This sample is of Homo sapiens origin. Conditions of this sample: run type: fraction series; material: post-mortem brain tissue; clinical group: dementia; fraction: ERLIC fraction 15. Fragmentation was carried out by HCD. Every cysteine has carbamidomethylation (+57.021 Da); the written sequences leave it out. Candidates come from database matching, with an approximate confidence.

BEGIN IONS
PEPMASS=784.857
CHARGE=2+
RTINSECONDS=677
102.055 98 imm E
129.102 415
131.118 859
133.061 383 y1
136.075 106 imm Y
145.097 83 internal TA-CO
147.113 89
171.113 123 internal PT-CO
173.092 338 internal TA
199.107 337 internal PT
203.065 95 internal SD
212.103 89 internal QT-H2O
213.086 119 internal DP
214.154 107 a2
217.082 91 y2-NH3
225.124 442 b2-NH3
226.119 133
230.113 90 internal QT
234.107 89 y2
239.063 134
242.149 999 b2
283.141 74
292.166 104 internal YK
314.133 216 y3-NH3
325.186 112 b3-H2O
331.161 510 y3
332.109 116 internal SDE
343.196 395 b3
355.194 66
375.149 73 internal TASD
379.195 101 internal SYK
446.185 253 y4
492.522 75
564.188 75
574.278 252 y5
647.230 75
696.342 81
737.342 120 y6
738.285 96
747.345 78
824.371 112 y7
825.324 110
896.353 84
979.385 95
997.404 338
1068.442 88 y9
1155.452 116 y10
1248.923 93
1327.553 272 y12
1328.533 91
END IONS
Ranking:
1. LQTASDESYKDPTN, 0.99
PTMs: none; Molecular formula: C65H101N17O28; Protein match: Spectrin alpha chain, non-erythrocytic 1 (SPTAN1, Q13813); Location: 1571-1584; Taxon: Homo sapiens; Precursor neutral mass: 1567.699 Da; Order taken from the database: L1-Q2, D6-E7